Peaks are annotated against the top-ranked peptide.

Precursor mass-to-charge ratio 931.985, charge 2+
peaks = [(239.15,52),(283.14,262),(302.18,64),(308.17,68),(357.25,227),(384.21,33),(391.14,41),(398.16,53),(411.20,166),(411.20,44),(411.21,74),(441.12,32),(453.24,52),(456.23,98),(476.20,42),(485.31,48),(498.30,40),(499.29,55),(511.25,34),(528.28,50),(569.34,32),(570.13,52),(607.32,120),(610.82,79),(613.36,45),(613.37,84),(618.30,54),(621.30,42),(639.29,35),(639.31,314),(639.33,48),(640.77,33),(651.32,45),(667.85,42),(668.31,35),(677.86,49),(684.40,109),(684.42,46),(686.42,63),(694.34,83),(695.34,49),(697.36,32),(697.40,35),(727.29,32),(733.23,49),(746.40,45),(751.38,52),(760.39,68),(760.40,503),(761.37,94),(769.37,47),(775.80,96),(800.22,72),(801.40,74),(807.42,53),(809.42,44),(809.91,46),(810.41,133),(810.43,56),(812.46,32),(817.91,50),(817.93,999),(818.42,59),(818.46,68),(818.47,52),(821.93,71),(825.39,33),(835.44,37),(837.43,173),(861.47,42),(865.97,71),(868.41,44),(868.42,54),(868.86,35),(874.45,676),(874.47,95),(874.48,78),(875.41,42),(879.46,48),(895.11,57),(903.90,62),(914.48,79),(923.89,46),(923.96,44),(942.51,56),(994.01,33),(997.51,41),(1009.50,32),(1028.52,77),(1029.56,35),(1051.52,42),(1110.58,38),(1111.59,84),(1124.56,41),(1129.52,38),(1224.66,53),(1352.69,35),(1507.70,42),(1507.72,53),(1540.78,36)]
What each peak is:
| m/z | ion |
|---|---|
| 357.25 | y3 +KLP |
| 485.31 | y4 +Q |
| 613.37 | y5 +Q |
| 684.40 | y6 +A |
| 812.46 | y7 +Q |
| 1028.52 | y9 +SE |
| 1224.66 | y11 +PV |
| 1352.69 | y12 +Q |
| 817.93 | y15 2+ +PGQ |
| 874.47 | y16 2+ +L |
| 511.25 | b5 |
| 639.31 | b6 +Q |
| 835.44 | b8 +PV |
| 1051.52 | b10 +SE |
| 817.91 | b15 2+ |
| 874.45 | b16 2+ +L |
| 1110.58 | y10-NH3 |
| 667.85 | y12-H2O 2+ |
| 760.40 | y14-H2O 2+ |
| 809.42 | y15-NH3 2+ |
| 865.97 | y16-NH3 2+ |
| 308.17 | b3-H2O |
| 621.30 | b6-H2O |
| 818.42 | b8-NH3 |
| 283.14 | PGQ internal |
| 411.20 | PGQQ internal |
| 498.30 | QQKL internal |
| 607.32 | PGQQPV internal |
Proposed sequence: DLPGQQPVSEQAQQKLP
Posterior probability: 0.99
Also possible: none
PTMs: none
Chemical formula: C80H131N23O28
Calculated monoisotopic mass: 1861.9534 Da
Cleavages seen: 12 of 16
Protein match: Alpha-2-antiplasmin (Serpinf2, Q61247)
Protein positions: 29-45
Order taken from the database: P3-Q5, P7-V8, S9-E10

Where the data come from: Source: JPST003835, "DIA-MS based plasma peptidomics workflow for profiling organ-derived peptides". The sample is from Mus musculus. Conditions of this sample: material: plasma; extract: endogenous peptide extract. Digestion enzyme: none used. Run on timsTOF HT.